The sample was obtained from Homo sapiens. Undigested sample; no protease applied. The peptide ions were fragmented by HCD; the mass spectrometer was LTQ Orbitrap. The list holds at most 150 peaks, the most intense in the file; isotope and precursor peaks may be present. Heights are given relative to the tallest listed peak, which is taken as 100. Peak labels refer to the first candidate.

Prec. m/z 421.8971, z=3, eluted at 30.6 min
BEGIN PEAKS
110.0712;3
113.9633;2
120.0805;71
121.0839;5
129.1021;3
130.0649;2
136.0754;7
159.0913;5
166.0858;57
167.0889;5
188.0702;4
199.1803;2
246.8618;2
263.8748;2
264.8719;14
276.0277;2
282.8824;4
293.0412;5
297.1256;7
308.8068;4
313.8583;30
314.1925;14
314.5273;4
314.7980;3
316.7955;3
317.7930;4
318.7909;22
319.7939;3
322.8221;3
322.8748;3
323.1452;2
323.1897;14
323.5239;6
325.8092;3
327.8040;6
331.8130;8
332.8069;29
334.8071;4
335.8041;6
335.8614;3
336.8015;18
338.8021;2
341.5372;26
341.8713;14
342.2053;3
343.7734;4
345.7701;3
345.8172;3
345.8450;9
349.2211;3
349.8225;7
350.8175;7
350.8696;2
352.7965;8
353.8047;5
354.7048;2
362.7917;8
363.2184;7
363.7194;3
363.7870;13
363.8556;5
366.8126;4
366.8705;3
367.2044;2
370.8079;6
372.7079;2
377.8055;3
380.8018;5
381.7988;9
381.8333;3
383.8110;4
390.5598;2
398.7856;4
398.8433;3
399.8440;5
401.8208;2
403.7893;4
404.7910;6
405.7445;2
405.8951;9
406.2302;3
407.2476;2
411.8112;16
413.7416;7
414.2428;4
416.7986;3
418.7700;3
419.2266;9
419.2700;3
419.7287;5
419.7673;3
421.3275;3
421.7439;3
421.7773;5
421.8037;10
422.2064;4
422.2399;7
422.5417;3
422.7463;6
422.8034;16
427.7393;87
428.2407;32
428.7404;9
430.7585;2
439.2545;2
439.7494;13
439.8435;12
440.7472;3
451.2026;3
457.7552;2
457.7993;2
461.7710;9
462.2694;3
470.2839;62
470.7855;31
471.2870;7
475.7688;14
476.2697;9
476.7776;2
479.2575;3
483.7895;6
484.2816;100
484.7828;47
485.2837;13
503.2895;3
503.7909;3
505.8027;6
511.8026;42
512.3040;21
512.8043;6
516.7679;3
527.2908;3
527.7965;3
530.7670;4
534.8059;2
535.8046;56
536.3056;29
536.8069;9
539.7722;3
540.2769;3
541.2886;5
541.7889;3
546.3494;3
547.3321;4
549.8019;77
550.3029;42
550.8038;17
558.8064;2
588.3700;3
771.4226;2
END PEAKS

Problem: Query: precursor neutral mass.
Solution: 1262.669 Da, obtained as 3 × (m/z − 1.00728).

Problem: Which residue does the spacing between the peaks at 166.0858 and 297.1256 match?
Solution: That is a gap of 131.0398, so it matches methionine (M) (residue mass 131.0405).

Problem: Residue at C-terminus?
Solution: F, phenylalanine.

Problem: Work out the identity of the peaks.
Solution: {"484.2816": "b(7)^2", "427.7393": "b(6)^2", "549.8019": "b(8)^2", "120.0805": "F immonium", "166.0858": "y(1)", "484.7828": "b(7)^2 iso1", "550.3029": "b(8)^2 iso1", "428.2407": "b(6)^2 iso1", "550.8038": "b(8)^2 iso2", "475.7688": "b(7)-17^2", "485.2837": "b(7)^2 iso2", "419.2266": "b(6)-17^2", "428.7404": "b(6)^2 iso2", "476.2697": "b(7)-17^2 iso1", "363.2184": "b(5)^2", "297.1256": "y(2)", "419.7287": "b(6)-17^2 iso1", "121.0839": "F immonium iso1", "541.2886": "b(8)-17^2", "167.0889": "y(1) iso1", "110.0712": "H immonium", "363.7194": "b(5)^2 iso1", "541.7889": "b(8)-17^2 iso1", "588.3700": "b(4)", "354.7048": "b(5)-17^2"}

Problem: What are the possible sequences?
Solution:
* KRFRHELMF: 99%

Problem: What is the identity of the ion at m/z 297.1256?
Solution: That's y(2) at m/z 297.1256, in other words the last 2 residues (MF), charge 1+.

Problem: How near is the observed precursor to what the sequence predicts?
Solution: Error in ppm: -0.9 (calculated m/z 421.8975).

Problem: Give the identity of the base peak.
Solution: The ion at m/z 484.2816 is b(7)^2, corresponding to the first 7 residues (KRFRHEL), charge 2+.